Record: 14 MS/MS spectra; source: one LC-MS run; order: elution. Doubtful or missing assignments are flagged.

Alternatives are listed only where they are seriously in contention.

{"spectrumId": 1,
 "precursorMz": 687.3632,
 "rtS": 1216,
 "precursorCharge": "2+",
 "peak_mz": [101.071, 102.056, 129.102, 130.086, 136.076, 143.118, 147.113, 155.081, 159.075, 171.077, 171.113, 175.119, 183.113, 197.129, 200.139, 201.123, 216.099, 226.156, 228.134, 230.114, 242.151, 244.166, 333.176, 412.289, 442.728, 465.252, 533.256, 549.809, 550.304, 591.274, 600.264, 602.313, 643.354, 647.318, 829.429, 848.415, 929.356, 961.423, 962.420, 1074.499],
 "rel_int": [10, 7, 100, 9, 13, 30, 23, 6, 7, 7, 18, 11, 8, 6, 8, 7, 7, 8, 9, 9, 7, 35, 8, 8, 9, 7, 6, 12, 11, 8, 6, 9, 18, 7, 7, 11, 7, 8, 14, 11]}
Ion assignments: y(1) = 147.113 | y(2) = 244.166 | y(8) = 961.423 | y(9) = 1074.499 | b(2) = 171.113 | b(4) = 412.289 | y(1)-H2O = 129.102 | y(1)-NH3 = 130.086 | y(2)-H2O = 226.156 | a(2) = 143.118 | immonium E = 102.056 | y(8) M+1 = 962.420
Matches:
- AVKIEAC[Carbamidomethyl]EEVPK as its M+1 isotope [90%]
Mods: carbamidomethylation on C7; Bond coverage: 5 of 11; Protein's organism: Anaerostipes caccae; Order not shown by the fragments: A1-V2, E5-V10

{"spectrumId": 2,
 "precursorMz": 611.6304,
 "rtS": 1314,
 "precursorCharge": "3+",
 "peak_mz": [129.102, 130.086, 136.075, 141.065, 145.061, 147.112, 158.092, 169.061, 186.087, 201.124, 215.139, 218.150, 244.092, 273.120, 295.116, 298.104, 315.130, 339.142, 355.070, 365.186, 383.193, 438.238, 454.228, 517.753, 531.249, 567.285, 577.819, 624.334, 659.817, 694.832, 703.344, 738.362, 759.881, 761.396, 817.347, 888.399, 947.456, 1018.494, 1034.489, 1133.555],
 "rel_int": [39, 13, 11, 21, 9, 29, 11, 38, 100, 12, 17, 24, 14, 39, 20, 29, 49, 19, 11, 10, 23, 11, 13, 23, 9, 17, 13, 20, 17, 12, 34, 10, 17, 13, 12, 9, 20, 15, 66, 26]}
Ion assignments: none
Matches: unknown

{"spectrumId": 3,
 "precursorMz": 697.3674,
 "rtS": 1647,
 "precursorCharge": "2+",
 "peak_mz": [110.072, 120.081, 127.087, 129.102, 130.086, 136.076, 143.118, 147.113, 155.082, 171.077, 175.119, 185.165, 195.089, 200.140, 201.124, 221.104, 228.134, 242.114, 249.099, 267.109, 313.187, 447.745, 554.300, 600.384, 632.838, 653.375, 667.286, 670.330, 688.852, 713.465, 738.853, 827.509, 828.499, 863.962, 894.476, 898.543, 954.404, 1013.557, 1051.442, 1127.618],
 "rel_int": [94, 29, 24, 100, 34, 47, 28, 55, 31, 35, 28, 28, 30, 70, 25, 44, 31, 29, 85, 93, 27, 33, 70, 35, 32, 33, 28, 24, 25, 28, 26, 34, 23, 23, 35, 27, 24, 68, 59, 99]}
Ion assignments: y(1) = 175.119 | y(6) = 600.384 | y(7) = 713.465 | y(8) = 827.509 | y(9) = 898.543 | y(10) = 1013.557 | y(11) = 1127.618 | y(12)++ = 632.838 | b(2) = 267.109 | b(2)-H2O = 249.099 | parent-NH3++ = 688.852 | int ALGA = 313.187 | immonium H = 110.072
Matches:
- EHNN[Deamidated]ANILALGAR [90%]
- EHN[Deamidated]NANILALGAR [5%]
Mods: deamidation on N4; Mass error: +6.6 ppm; Bond coverage: 8 of 12; Protein's organism: Anaerostipes caccae; Order not shown by the fragments: L8-A12

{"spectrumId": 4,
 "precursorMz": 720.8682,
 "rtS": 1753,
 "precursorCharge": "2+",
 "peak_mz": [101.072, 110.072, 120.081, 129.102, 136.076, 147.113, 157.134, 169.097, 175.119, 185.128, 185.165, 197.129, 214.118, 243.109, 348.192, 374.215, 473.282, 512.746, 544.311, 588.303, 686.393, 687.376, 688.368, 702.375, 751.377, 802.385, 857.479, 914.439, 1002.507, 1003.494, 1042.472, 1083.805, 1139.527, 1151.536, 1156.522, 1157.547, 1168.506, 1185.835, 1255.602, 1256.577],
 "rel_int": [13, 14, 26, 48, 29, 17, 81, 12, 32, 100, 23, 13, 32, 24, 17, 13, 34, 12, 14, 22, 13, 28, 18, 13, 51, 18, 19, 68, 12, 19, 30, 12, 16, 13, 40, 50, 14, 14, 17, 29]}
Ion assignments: y(1) = 175.119 | y(4) = 473.282 | y(5) = 588.303 | y(6) = 751.377 | y(7) = 914.439 | y(9) = 1156.522 | y(10) = 1255.602 | b(2) = 185.128 | y(8)-H2O++ = 512.746 | y(9)-NH3 = 1139.527 | a(2) = 157.134 | int VN = 214.118 | int NQ = 243.109 | immonium Q = 101.072 | immonium Y = 136.076
Matches:
- AIVNQYYDQGLR as its M+1 isotope [99%]
Mods: none; Bond coverage: 7 of 11; Protein's organism: Anaerostipes caccae; Order not shown by the fragments: A1-I2, N4-Q5, Q9-L11

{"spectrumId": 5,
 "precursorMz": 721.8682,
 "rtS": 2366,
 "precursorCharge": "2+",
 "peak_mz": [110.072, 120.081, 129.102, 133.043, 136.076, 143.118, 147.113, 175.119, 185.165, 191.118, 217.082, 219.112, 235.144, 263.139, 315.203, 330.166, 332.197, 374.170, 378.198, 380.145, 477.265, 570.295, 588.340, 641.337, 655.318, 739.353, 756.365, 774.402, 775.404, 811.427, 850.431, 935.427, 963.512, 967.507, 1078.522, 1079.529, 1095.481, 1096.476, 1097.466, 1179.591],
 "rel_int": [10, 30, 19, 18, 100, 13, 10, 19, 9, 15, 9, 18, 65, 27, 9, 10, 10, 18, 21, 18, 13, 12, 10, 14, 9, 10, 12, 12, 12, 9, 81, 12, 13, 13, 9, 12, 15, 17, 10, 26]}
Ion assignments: y(1) = 147.113 | y(4) = 378.198 | y(5) = 477.265 | y(8) = 850.431 | y(9) = 963.512 | y(11) = 1179.591 | b(2) = 263.139 | y(1)-H2O = 129.102 | a(2) = 235.144 | int TD = 217.082 | int TDL = 330.166 | int PFE = 374.170 | int YTD = 380.145 | immonium F = 120.081 | immonium Y = 136.076
Matches:
- VYTDLPFEVSGSK as its M+1 isotope [99%]
Mods: none; Bond coverage: 6 of 12; Protein's organism: Anaerostipes caccae; Order not shown by the fragments: V1-Y2, T3-D4, P6-E8, S10-S12

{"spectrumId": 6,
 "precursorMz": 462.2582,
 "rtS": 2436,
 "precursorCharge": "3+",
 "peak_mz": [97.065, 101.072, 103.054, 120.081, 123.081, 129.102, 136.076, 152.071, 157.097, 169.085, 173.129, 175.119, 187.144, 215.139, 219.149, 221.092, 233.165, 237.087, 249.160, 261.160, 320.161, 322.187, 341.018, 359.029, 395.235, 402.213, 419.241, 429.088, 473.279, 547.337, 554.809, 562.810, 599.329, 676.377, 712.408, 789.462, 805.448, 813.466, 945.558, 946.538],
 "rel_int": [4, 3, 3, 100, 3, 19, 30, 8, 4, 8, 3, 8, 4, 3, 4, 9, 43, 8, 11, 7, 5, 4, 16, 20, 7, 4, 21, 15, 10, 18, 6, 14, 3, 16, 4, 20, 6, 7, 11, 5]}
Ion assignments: none
Matches: not identified

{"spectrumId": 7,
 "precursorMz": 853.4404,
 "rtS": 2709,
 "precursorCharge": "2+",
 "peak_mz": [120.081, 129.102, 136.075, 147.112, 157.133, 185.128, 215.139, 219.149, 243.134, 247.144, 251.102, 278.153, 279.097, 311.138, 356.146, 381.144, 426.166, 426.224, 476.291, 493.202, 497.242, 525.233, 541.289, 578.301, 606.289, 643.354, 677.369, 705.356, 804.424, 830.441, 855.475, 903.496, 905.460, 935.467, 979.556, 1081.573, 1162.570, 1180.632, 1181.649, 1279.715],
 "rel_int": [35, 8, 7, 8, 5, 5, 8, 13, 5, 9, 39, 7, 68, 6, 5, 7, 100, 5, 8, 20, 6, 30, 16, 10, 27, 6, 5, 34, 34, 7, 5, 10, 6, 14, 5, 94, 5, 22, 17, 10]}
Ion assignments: y(1) = 147.112 | y(2) = 278.153 | y(4) = 476.291 | y(7) = 855.475 | y(9) = 1081.573 | y(9)++ = 541.289 | y(10) = 1180.632 | y(11) = 1279.715 | b(2) = 279.097 | b(3) = 426.166 | b(4) = 525.233 | y(1)-H2O = 129.102 | b(5)-H2O = 606.289 | b(12)-H2O++ = 705.356 | a(2) = 251.102 | a(4) = 497.242 | int FV-CO = 219.149 | int FV = 247.144 | int YF = 311.138 | int PEE = 356.146 | int PEEH = 493.202 | immonium F = 120.081 | immonium Y = 136.075
Matches:
- DYFVVPEEHIVVMK as its M+1 isotope [99%]
Mods: none; Bond coverage: 8 of 13; Protein's organism: Anaerostipes caccae; Order not shown by the fragments: D1-Y2, P6-E7, E8-I10

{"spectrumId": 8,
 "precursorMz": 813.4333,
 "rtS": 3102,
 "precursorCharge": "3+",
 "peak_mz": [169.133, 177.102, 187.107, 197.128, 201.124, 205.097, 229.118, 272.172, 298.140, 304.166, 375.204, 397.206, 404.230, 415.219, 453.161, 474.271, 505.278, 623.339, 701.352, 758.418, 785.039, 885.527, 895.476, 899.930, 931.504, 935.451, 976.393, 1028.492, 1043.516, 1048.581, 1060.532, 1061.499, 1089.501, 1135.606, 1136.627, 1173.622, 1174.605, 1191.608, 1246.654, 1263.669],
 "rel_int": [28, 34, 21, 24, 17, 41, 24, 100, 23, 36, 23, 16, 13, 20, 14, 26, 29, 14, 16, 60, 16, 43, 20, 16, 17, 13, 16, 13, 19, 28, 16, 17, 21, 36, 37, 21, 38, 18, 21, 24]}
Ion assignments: y(3) = 404.230 | y(4) = 505.278 | y(8) = 885.527 | y(9) = 1048.581 | y(10) = 1135.606 | y(11) = 1263.669 | b(2) = 205.097 | b(3) = 304.166 | b(4) = 375.204 | b(5) = 474.271 | b(10) = 1060.532 | b(11) = 1173.622 | y(11)-NH3 = 1246.654 | y(11)-H2O++ = 623.339 | b(10)-NH3 = 1043.516 | a(2) = 177.102 | int PV-CO = 169.133 | int PV = 197.128 | int SI = 201.124
Matches:
- GFVAVKPNC[Carbamidomethyl]SIQSYAPVLTAWK as its M+2 isotope [98%]
Mods: carbamidomethylation on C9; Bond coverage: 11 of 21; Protein's organism: Anaerostipes caccae; Order not shown by the fragments: G1-F2, K6-S10, A15-L18, A20-K22

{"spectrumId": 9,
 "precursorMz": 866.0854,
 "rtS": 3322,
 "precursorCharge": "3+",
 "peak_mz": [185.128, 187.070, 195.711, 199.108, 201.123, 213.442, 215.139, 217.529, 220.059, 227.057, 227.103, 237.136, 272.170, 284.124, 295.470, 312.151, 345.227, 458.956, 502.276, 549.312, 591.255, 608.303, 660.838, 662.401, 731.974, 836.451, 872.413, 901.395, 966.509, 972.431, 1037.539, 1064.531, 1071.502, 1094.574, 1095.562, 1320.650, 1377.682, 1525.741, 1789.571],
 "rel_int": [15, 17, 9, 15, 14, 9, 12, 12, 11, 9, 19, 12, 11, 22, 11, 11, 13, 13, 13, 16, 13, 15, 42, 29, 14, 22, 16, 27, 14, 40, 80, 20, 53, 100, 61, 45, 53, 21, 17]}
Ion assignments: y(4) = 549.312 | y(5) = 662.401 | y(8) = 1037.539 | y(9) = 1094.574 | y(11) = 1320.650 | y(11)++ = 660.838 | y(12) = 1377.682 | b(8) = 901.395 | b(9) = 972.431 | b(10) = 1071.502 | int EG = 187.070 | int PE-CO = 199.108 | int PE = 227.103 | int GPE = 284.124
Matches:
- KNEGDEVEAVFGPEGPYDLNFIR as its M+1 isotope [90%]
Mods: none; Bond coverage: 9 of 22; Protein's organism: Anaerostipes caccae; Order not shown by the fragments: K1-E8, P13-E14, P16-D18, N20-R23

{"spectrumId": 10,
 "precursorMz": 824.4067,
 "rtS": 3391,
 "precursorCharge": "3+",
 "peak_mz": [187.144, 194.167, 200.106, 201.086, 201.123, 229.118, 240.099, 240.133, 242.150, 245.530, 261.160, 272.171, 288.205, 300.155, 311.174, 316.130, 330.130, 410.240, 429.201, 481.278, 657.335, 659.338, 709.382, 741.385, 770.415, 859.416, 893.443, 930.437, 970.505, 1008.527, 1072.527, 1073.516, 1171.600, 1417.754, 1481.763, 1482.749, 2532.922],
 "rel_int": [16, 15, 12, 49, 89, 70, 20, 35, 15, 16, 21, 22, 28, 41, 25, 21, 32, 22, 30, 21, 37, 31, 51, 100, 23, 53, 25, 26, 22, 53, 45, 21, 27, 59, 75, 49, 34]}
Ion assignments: y(5) = 659.338 | y(7) = 859.416 | y(8) = 930.437 | y(10) = 1072.527 | y(11) = 1171.600 | y(13)++ = 657.335 | y(15) = 1481.763 | y(15)++ = 741.385 | b(2) = 229.118 | b(3) = 300.155 | b(4) = 429.201 | y(10)-CH4SO = 1008.527 | y(15)-CH4SO++ = 709.382 | a(2) = 201.123 | int AE = 201.086 | int PAA = 240.133 | int AAV = 242.150 | int PAAA = 311.174 | int AEE = 330.130 | int PAAAV = 410.240 | int PAAAVA = 481.278
Matches:
- DLAEEQGFVPAAAVAAAAEHSIM[Oxidation]R as its M+1 isotope [75%]
- DLAEEQGFVPAAAVAAAAEH[Oxidation]SIMR as its M+1 isotope [10%]
Protein's organism: Anaerostipes caccae

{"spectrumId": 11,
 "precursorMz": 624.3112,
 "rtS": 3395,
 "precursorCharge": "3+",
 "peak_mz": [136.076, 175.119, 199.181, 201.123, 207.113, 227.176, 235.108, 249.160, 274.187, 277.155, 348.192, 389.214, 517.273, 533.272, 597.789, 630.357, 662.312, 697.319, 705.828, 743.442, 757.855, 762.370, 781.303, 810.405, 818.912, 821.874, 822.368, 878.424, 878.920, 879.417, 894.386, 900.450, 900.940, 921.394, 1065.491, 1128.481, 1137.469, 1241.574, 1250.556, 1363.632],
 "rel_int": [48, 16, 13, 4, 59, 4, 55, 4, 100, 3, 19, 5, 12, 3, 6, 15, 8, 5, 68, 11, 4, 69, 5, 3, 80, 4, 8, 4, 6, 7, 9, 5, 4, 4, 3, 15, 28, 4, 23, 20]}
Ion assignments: y(1) = 175.119 | y(2) = 274.187 | y(3) = 389.214 | y(4) = 517.273 | y(5) = 630.357 | y(6) = 743.442 | y(9)++ = 533.272 | y(10)++ = 597.789 | y(11)++ = 662.312 | y(12)++ = 705.828 | y(13)++ = 762.370 | y(14)++ = 818.912 | y(15)++ = 900.450 | b(2) = 235.108 | b(3) = 348.192 | b(10) = 1128.481 | b(11) = 1241.574 | y(12)-NH3++ = 697.319 | y(14)-NH3++ = 810.405 | a(2) = 207.113 | int LI-CO = 199.181 | int IS = 201.123 | int LI = 227.176 | int YL-CO = 249.160 | int YL = 277.155 | immonium Y = 136.076
Matches:
- AYLISEEANDLLQDVR with a sodium ion in place of a proton (+21.982 Da); the site is not settled [90%]
Protein's organism: Anaerostipes caccae

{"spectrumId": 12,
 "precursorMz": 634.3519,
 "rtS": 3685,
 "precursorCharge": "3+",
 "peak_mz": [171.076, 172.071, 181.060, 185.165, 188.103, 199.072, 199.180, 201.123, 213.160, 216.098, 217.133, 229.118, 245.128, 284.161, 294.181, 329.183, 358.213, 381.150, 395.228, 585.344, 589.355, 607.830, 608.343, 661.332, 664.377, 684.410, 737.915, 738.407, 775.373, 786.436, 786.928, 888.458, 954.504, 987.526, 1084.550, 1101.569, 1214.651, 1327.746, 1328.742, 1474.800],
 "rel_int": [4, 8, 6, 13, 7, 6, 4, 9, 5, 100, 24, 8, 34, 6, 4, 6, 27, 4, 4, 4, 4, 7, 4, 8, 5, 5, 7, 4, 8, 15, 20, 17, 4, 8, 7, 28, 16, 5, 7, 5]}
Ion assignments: y(2) = 294.181 | y(3) = 395.228 | y(5) = 661.332 | y(6) = 775.373 | y(7) = 888.458 | y(8) = 987.526 | y(9) = 1101.569 | y(10) = 1214.651 | y(10)++ = 607.830 | y(11) = 1327.746 | y(11)++ = 664.377 | y(12) = 1474.800 | y(12)++ = 737.915 | y(13)++ = 786.436 | b(2) = 216.098 | b(3) = 329.183 | y(9)-NH3 = 1084.550 | b(2)-NH3 = 199.072 | a(2) = 188.103 | int VL-CO = 185.165 | int VL = 213.160 | int PF-CO = 217.133 | int PF = 245.128 | int IPF = 358.213 | int NHE = 381.150 | int PFLIN = 585.344 | int PFLINV = 684.410 | y(11) M+1 = 1328.742
Matches:
- TNIPFLINVLNHETFK as its M+1 isotope [99%]
Mods: none; Bond coverage: 12 of 15; Protein's organism: Anaerostipes caccae; Order not shown by the fragments: T1-N2, H12-E13, F15-K16

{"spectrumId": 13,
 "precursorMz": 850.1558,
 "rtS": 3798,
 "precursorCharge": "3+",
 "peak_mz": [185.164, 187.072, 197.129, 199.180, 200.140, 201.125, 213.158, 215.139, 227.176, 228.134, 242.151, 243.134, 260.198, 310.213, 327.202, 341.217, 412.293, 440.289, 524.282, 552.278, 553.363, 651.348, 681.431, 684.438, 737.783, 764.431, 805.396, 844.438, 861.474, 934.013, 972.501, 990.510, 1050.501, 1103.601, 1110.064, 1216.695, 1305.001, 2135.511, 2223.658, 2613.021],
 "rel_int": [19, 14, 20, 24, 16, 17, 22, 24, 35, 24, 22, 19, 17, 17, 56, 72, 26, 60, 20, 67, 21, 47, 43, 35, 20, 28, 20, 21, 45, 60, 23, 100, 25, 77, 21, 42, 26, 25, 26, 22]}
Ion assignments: y(2) = 260.198 | y(8) = 861.474 | y(9) = 990.510 | y(10) = 1103.601 | y(11) = 1216.695 | y(18)++ = 934.013 | b(2) = 213.158 | b(3) = 327.202 | b(4) = 440.289 | b(5) = 553.363 | b(6) = 681.431 | y(8)-NH3 = 844.438 | y(9)-H2O = 972.501 | a(2) = 185.164 | a(4) = 412.293 | int EG = 187.072 | int IT-H2O = 197.129 | int LL-CO = 199.180 | int IN-CO = 200.140 | int SL = 201.125 | int IT = 215.139 | int LL = 227.176 | int IN = 228.134 | int LQ = 242.151 | int IE = 243.134 | int INL = 341.217 | int PPTAGQ = 552.278
Matches:
- VINLLQPPTAGQVLIEGNEITSLK as its M+1 isotope [90%]
Mods: none; Bond coverage: 10 of 23; Protein's organism: Anaerostipes caccae; Order not shown by the fragments: V1-I2, P7-V13, G17-S22, L23-K24

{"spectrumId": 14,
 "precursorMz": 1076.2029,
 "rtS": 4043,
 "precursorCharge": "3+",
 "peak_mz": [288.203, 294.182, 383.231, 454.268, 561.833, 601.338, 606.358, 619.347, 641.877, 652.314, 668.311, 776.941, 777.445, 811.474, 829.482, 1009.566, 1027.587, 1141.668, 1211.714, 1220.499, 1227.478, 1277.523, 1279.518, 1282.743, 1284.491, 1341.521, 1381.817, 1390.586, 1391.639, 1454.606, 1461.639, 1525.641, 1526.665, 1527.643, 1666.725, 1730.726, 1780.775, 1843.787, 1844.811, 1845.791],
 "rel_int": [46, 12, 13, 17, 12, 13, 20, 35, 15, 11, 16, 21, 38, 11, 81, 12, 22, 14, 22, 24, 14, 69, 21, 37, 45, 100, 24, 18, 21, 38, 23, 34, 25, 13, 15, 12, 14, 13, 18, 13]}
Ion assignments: y(2) = 288.203 | y(15) = 1527.643 | y(18) = 1845.791 | b(5) = 619.347 | b(7) = 829.482 | b(9) = 1027.587 | b(11) = 1211.714 | b(11)++ = 606.358 | b(12) = 1282.743 | b(12)++ = 641.877 | b(13) = 1381.817 | b(15)++ = 776.941 | b(4)-H2O = 454.268 | b(5)-H2O = 601.338 | b(7)-H2O = 811.474 | b(9)-H2O = 1009.566 | b(10)-H2O++ = 561.833 | int PTIA = 383.231 | b(15)++ M+1 = 777.445
Matches:
- KLETFPIPTIAAVNGFALGGGCEISM[Oxidation]SCDIR [90%]
Mods: oxidation on M26; Mass error: -0.1 ppm; Bond coverage: 9 of 30; Protein's organism: Anaerostipes caccae; Order not shown by the fragments: K1-F5, P6-I7, P8-T9, I10-A11, N14-G15, A17-D29, I30-R31

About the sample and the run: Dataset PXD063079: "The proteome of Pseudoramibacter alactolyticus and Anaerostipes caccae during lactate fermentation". Species in the dataset: Anaerostipes caccae and Pseudoramibacter alactolyticus. Enzyme used for proteolysis: trypsin. MS instrument: Q Exactive | fragmentation: HCD.